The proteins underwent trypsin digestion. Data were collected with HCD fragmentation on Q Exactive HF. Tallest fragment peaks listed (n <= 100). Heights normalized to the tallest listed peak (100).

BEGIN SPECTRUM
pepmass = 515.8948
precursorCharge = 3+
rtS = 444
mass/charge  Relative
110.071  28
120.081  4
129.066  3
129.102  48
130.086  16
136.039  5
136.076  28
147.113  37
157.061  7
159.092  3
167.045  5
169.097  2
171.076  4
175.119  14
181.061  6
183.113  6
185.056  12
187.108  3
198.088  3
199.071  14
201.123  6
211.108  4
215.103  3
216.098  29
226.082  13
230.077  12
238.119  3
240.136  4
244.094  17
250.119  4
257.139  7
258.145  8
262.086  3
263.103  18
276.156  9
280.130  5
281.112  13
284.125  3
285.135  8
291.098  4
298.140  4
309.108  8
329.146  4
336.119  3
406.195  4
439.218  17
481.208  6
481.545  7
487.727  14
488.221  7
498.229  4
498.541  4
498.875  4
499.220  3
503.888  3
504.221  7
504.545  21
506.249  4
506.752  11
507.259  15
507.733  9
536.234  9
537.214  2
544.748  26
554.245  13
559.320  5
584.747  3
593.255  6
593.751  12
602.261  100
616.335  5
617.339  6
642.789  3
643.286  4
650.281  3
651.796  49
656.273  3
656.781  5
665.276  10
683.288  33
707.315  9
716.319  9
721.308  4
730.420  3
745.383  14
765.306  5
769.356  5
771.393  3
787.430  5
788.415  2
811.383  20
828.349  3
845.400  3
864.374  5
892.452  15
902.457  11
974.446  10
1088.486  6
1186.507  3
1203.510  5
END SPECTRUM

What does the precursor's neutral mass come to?
In daltons, 1544.663, from (m/z − 1.00728) × 3.

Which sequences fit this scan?
NEVDNYKEDYEK
Chance of being right: 99%
Alternative assignments: none

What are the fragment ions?
147.113: y1
276.156: y2
439.218: y3
554.245: y4
683.288: y5
811.383: y6
406.195: y6²⁺
974.446: y7
487.727: y7²⁺
1088.486: y8
544.748: y8²⁺
1203.510: y9
602.261: y9²⁺
651.796: y10²⁺
716.319: y11²⁺
244.094: b2
129.102: y1-H2O
130.086: y1-NH3
258.145: y2-H2O
211.108: y3-H2O²⁺
536.234: y4-H2O
537.214: y4-NH3
665.276: y5-H2O
593.255: y9-H2O²⁺
593.751: y9-NH3²⁺
642.789: y10-H2O²⁺
643.286: y10-NH3²⁺
707.315: y11-H2O²⁺
226.082: b2-H2O
216.098: a2
187.108: VD-CO internal
215.103: VD internal
230.077: DN internal
329.146: VDN internal
136.076: imm(Y)

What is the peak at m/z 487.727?
m/z 487.727 corresponds to y7²⁺, i.e. the last 7 residues (YKEDYEK), charge 2+.